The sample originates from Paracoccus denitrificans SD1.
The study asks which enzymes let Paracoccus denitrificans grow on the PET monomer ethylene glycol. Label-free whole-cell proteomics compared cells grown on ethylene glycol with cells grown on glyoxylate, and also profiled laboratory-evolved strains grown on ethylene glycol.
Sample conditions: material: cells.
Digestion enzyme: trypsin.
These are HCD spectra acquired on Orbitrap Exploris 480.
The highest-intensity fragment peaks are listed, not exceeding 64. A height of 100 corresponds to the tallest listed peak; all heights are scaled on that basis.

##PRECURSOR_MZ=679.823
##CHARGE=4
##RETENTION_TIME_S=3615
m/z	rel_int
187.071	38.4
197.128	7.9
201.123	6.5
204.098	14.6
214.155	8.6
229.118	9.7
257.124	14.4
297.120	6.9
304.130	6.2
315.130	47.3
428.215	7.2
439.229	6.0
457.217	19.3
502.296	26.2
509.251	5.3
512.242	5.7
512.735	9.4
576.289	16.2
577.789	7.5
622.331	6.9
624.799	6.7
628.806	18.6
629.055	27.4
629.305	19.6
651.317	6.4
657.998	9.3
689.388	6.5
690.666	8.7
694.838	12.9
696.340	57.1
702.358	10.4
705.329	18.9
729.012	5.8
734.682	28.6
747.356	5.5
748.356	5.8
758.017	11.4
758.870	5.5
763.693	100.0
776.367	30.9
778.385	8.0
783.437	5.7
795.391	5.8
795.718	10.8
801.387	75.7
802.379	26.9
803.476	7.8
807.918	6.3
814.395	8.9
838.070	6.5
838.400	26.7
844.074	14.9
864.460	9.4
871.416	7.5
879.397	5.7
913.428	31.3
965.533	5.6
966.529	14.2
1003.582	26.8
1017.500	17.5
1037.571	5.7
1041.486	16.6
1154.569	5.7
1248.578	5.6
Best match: DAQLSN(deam)DRVAEQSFLQHAEHYTR
Confidence in the match: 90%
Not ruled out: none close
Formula: C115H174N36O41
Intensity explained: 60%
Source protein: DUF4167 domain-containing protein (Pden_0896, A1B0G3)
Precursor neutral mass: 2715.263 Da
Stretches of unproven order: D1-A2, R8-E11, Y21-R23
Fragment ions: 439.229 y3 | 576.289 y4 | 705.329 y5 | 776.367 y6 | 913.428 y7 | 457.217 y7^2 | 1041.486 y8 | 1154.569 y9 | 577.789 y9^2 | 651.317 y10^2 | 694.838 y11^2 | 758.870 y12^2 | 657.998 y16^3 | 696.340 y17^3 | 734.682 y18^3 | 763.693 y19^3 | 801.387 y20^3 | 844.074 y21^3 | 187.071 b2 | 315.130 b3 | 428.215 b4 | 838.400 b15^2 | 512.242 y8-H2O^2 | 512.735 y8-NH3^2 | 297.120 b3-H2O | 201.123 internal-LS